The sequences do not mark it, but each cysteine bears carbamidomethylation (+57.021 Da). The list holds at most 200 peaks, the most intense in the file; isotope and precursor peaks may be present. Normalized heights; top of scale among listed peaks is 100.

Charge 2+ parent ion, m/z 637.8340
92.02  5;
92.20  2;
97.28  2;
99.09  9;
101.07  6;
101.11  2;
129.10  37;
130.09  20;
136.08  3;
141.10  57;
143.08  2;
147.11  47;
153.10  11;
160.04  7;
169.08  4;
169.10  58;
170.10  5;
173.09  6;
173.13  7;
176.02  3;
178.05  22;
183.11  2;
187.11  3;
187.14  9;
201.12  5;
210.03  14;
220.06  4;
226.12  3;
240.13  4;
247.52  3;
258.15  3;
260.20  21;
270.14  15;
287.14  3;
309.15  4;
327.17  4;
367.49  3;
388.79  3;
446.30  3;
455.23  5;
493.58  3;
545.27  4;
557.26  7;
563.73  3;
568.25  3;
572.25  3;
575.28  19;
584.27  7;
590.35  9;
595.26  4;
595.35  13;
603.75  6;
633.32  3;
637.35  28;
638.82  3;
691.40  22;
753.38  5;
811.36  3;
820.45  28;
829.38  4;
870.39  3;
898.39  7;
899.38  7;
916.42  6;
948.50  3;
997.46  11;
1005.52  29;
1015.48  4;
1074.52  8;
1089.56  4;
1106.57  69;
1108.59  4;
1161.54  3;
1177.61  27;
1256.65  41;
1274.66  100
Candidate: PATGQETGSSVIK (prob. 99%)
Calculated monoisotopic mass: 1273.6514 Da; Error: +1.6 ppm; Matched intensity: 68%; Observed mass: 1273.653 Da; Order not fixed by the main ion series: G8-S9, S10-V11
Fragment assignments: imm. Q (101.07), imm. K (101.11), y1-H2O (129.10), y1-NH3 (130.09), a2 (141.10), y1 (147.11), b2 (169.10), b2 isotope (170.10), int. AT (173.09), int. SV (187.11), y2 (260.20), b3 (270.14), int. TGQ (287.14), b4-H2O (309.15), b4 (327.17), y4 (446.30), b5 (455.23), y11-NH3^2 (545.27), b6 (584.27), y6 (590.35), y7 (691.40), b9-H2O (811.36), y8 (820.45), b9 (829.38), b10-H2O (898.39), b10-NH3 (899.38), y9 (948.50), b11-H2O (997.46), y10 (1005.52), b11 (1015.48), y11-NH3 (1089.56), y11 (1106.57), y12 (1177.61), precursor (1274.66)

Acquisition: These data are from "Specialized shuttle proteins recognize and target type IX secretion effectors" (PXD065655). Material from Flavobacterium johnsoniae was analysed. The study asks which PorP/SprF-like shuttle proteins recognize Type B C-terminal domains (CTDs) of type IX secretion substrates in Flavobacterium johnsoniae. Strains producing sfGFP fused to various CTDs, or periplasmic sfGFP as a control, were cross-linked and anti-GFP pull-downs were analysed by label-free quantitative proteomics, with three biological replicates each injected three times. Sample conditions: strain: CJ1827 (streptomycin-resistant derivative of ATCC 17061); material: cell lysate; medium: Casitone Yeast Extract (CYE); extract: anti-GFP co-immunoprecipitation after DSSO cross-linking. Proteolysis: trypsin. Which instrument? Q Exactive Plus. Peaks come from MaxQuant's processed lists, in which most multiply charged fragments are given as 1+.